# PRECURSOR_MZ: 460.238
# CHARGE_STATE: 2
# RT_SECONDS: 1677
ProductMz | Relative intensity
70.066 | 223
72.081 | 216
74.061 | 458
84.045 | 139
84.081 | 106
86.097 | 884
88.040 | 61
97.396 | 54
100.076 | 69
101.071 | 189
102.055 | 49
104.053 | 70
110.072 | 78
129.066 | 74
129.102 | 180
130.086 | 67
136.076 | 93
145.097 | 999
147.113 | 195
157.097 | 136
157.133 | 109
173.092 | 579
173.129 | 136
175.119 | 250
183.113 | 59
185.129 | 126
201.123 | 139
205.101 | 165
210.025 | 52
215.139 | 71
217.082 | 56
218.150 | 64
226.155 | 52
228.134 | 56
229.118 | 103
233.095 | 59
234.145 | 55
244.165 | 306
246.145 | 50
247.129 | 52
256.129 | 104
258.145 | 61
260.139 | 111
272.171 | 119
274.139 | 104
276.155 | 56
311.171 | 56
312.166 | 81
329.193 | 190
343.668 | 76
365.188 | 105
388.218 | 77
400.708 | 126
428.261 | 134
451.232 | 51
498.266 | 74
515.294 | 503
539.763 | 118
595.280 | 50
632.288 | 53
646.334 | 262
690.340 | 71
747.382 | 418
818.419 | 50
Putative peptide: TATMSVGPR
ID confidence: 0.99
Modified residues: none
Bond coverage: 8 of 8
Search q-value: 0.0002
Protein: Catalase (PLOB_00046201, A0ABN8PNA4)
Species: Porites lobata
Fragment ions: 175.119 y(1), 272.171 y(2), 329.193 y(3), 428.261 y(4), 515.294 y(5), 646.334 y(6), 747.382 y(7), 818.419 y(8), 173.092 b(2), 274.139 b(3), 312.166 y(3)-NH3, 498.266 y(5)-NH3, 365.188 y(7)-H2O^2, 400.708 y(8)-H2O^2, 256.129 b(3)-H2O, 74.061 a(1), 145.097 a(2), 246.145 a(3), 451.232 parent-H2O^2, 129.102 internal VG-CO, 157.097 internal VG, 205.101 internal TM-CO, 233.095 internal TM, 70.066 immonium P, 72.081 immonium V, 104.053 immonium M

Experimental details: Species of origin: Porites lobata. Sample conditions: material: coral fragment; extract: host S9 post-mitochondrial protein fraction, tryptic digest. The digestion used trypsin. Mass spectrometer: Q Exactive. Fragmentation method: HCD.